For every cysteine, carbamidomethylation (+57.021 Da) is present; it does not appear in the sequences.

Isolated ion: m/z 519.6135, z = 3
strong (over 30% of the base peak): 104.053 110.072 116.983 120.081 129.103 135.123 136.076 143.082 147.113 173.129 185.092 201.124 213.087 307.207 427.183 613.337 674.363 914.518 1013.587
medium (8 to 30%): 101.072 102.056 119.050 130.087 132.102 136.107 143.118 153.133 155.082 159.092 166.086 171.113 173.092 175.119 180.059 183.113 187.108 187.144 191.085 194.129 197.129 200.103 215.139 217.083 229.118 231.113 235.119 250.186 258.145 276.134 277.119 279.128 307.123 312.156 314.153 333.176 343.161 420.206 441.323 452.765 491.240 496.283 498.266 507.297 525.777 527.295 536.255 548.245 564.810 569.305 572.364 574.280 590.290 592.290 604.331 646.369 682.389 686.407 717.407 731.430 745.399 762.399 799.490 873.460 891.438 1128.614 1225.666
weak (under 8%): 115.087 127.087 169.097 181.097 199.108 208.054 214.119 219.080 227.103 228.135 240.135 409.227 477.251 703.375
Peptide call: ISMPDVDLNMK(+6.02)GPK(+6.02)
Posterior probability: 99%
Modified residues: a heavy SILAC label on K11 and a heavy SILAC label on K14; Formula: C54[13C]12H113N17O21S2; Error: +2.9 ppm; Matched intensity: 37%; Cleavages seen: 12 of 13; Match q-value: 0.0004; From protein: AHNAK nucleoprotein (Ahnak, E9Q616); Species: Mus musculus; Order taken from the database: I1-S2
What each peak is: 104.05 [Imm-M], 135.12 [y1-H2O], 136.11 [y1-NH3], 153.13 [y1], 173.13 [a2], 183.11 [b2-H2O], 201.12 [b2], 250.19 [y2], 307.21 [y3], 312.16 [internal-PDV], 314.15 [b3-H2O], 343.16 [internal-DLN], 409.23 [y11+++], 427.18 [internal-PDVD], 441.32 [y4], 507.30 [y9++], 564.81 [y10++], 572.36 [y5], 604.33 [y11-H2O++], 613.34 [y11++], 686.41 [y6], 799.49 [y7], 914.52 [y8], 1013.59 [y9], 1128.61 [y10], 1225.67 [y11]

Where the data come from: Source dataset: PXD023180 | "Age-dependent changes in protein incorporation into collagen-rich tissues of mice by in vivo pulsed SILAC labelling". The origin of the sample is Mus musculus. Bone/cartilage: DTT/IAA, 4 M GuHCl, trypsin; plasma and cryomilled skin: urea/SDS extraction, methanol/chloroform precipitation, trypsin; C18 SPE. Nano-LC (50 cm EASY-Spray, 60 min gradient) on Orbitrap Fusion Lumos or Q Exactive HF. Experimental condition: treatment: pulsed SILAC heavy lysine diet. Digested with trypsin. Fragmentation mode: HCD.